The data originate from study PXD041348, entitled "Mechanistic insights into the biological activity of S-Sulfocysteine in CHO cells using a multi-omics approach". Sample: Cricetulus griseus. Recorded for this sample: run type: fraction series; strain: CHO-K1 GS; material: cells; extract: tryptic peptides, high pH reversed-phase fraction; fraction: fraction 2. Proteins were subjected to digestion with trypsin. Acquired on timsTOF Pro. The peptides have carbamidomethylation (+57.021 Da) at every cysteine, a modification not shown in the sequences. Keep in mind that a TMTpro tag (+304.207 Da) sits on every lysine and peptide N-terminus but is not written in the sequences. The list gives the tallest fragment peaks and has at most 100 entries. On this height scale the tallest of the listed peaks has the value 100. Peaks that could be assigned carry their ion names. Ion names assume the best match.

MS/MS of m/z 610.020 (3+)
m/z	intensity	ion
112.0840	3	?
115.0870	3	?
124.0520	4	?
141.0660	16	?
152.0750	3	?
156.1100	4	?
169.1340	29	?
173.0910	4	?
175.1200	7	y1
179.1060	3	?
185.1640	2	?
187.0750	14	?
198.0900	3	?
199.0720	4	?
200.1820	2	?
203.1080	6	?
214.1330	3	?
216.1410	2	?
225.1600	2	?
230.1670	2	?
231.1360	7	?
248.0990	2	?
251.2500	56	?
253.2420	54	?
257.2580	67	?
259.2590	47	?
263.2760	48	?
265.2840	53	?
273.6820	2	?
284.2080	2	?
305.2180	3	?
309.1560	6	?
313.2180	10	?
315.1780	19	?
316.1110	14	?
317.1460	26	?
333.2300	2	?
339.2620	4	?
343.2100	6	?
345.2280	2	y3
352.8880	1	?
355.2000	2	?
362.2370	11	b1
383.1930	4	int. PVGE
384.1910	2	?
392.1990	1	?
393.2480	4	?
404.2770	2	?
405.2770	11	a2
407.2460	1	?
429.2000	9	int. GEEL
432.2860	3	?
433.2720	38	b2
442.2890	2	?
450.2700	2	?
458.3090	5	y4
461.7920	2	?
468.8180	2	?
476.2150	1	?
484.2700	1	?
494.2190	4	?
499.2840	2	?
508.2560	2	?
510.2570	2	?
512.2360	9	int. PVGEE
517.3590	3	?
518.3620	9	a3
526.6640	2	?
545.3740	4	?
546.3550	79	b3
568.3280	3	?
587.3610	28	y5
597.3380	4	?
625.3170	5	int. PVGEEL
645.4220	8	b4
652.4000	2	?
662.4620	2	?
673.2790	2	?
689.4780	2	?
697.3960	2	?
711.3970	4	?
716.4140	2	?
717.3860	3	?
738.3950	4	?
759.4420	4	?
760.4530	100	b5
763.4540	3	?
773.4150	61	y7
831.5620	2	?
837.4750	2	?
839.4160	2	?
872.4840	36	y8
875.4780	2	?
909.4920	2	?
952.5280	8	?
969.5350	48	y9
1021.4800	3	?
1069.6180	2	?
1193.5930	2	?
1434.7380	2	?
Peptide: GAIVDVPVGEELLGR
Estimated confidence: 99%
Could also be: nothing close
Mods: only the fixed ones
Chemical formula: C75[13C]7H139N19[15N]2O25
Calculated mass: 1827.0427 Da
Intensity explained: 42%
Backbone bonds with an ion: 12 of 14
Protein: ATP synthase subunit alpha (Atp5f1a, A0A061ICE4)
Residues: 135-149
Peptide ends: one end was not made by the enzyme
Residues the ladder does not order: G9-E10, L13-G14